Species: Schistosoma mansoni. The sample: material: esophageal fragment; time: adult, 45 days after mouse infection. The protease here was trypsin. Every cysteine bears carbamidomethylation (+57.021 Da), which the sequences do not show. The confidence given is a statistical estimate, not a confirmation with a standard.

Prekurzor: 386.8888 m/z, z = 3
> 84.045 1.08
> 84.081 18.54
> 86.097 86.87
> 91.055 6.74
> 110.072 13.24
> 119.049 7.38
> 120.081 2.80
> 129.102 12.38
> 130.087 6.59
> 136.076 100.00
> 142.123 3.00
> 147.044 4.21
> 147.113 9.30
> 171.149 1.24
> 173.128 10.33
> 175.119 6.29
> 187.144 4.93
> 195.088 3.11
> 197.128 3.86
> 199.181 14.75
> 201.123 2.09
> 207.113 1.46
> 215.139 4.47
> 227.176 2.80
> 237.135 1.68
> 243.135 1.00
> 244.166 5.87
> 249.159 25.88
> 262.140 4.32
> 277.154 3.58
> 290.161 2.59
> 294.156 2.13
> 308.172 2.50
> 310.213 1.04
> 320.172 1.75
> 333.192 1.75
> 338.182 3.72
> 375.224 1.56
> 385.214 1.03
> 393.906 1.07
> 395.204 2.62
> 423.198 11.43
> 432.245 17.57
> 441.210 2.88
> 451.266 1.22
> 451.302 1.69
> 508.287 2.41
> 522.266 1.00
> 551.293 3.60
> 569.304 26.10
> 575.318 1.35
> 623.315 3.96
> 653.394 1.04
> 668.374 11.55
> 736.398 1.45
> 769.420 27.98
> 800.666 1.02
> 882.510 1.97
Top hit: YLITVHGLDK 0.99
PTMs: none
Molecular formula: C54H87N13O15
Calculated monoisotopic mass: 1157.6445 Da
Precursor mass error: +0.1 ppm
Backbone bonds with an ion: 8 of 9
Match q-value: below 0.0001
Observed mass: 1157.645 Da
Peak labels:
K-NH3 immonium 84.08
L/I immonium 86.10
H immonium 110.07
y(1)-H2O 129.10
y(1)-NH3 130.09
Y immonium 136.08
y(1) 147.11
TV-CO internal 173.13
IT-CO internal 187.14
HG internal 195.09
IT-H2O internal 197.13
LI-CO internal 199.18
TV internal 201.12
IT internal 215.14
LI internal 227.18
VH internal 237.14
a(2) 249.16
y(2) 262.14
b(2) 277.15
VHG internal 294.16
HGL internal 308.17
TVH-H2O internal 320.17
TVH internal 338.18
y(3) 375.22
y(7)^2 385.21
TVHG internal 395.20
HGLD internal 423.20
y(4) 432.25
ITVH internal 451.27
y(5)-H2O 551.29
y(5) 569.30
y(6) 668.37
y(7) 769.42
y(8) 882.51